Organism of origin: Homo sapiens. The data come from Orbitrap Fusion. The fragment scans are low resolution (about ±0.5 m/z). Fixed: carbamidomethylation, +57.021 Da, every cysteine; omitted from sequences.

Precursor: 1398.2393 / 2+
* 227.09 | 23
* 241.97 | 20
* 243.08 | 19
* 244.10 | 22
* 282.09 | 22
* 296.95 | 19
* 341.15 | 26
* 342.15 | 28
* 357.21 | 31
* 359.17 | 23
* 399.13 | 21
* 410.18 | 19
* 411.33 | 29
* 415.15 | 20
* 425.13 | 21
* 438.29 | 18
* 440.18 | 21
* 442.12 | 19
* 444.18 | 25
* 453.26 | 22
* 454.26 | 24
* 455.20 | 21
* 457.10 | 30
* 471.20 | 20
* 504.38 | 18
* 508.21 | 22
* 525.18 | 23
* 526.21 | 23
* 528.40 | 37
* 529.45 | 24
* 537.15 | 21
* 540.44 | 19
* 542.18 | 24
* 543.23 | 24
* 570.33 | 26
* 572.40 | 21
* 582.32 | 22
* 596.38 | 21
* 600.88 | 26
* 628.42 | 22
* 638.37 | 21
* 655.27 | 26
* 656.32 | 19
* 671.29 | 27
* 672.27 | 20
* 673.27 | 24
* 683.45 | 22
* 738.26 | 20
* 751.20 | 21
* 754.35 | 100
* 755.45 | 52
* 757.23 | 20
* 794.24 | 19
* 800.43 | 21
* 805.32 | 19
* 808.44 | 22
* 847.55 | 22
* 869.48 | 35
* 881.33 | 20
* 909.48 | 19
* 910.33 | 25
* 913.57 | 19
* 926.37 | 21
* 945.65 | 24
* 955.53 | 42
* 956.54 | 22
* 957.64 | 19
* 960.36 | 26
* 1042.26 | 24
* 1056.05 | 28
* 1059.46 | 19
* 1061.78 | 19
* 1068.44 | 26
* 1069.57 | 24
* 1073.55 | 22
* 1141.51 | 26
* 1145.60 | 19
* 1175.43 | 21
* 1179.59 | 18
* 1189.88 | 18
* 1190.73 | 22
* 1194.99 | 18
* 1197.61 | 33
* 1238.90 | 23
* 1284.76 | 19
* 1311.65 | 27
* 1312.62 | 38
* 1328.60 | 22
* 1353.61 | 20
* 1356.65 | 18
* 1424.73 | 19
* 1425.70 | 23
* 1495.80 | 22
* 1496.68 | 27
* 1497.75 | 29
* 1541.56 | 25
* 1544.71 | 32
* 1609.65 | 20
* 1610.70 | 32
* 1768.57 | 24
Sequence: LDQGGVIQDFINALDQLSNPELLFK[Label:13C(6)15N(2)] (confidence 99%)
Modifications: a heavy SILAC label on K25 | Theoretical neutral mass: 2794.4633 Da | Species: Homo sapiens
Fragment ions:
  357.21 b(3)
  415.15 y(3)
  453.26 b(5)-H2O
  454.26 b(5)-NH3
  471.20 b(5)
  528.40 y(4)
  570.33 b(6)
  683.45 b(7)
  754.35 y(6)
  755.45 y(6) M+1
  909.48 b(9)-NH3
  926.37 b(9)
  955.53 y(8)
  956.54 y(8) M+1
  1073.55 b(10)
  1179.59 y(10)-NH3
  1311.65 y(11)
  1353.61 b(13)-H2O
  1424.73 y(12)
  1495.80 y(13)